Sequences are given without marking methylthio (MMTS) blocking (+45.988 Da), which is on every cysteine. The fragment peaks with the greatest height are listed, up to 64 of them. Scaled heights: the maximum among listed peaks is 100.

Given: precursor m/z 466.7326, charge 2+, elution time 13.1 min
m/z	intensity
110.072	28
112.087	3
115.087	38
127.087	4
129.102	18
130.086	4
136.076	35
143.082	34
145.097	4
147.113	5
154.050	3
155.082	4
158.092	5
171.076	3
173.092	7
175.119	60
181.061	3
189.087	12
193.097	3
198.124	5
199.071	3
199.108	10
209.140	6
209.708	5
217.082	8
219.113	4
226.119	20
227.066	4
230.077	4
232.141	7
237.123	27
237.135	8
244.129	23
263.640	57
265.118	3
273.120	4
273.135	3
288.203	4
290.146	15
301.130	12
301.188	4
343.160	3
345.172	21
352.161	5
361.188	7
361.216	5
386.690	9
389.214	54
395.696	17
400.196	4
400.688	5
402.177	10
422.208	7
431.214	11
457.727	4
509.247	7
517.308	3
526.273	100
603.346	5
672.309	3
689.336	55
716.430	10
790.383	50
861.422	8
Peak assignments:
526.273 y4
175.119 y1
263.640 y4^2+
689.336 y5
389.214 y3
790.383 y6
115.087 a2
136.076 immonium Y
143.082 b2
110.072 immonium H
237.123 internal TY-CO
244.129 b3
345.172 y5^2+
226.119 b3-H2O
395.696 y6^2+
290.146 y2
301.130 internal YH
431.214 y7^2+
402.177 internal TYH
386.690 y6-H2O^2+
861.422 y7
237.135 internal HV
173.092 internal AT
422.208 y7-H2O^2+
509.247 y4-NH3
209.140 internal HV-CO
158.092 y1-NH3
352.161 internal HVD
145.097 internal AT-CO
400.196 internal YHV
155.082 internal AT-H2O
273.120 y2-NH3
457.727 prec-H2O^2+
112.087 immonium R-NH3
265.118 internal TY
672.309 y5-NH3
273.135 internal YH-CO
ID: AATYHVDR
Certainty: 99%
Lower-ranked matches: none in contention
Mods: none
Monoisotopic mass: 931.4512 Da
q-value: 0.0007
Observed mass: 931.451 Da

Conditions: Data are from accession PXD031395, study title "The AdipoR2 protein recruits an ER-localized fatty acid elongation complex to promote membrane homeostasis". The study's record names Caenorhabditis elegans and Homo sapiens. Recorded for this sample: strain: HEK293; material: cells; extract: anti-HA immunoprecipitate; method: Q Exactive HF, HCD. Proteins were proteolysed with trypsin. Fragmented by HCD.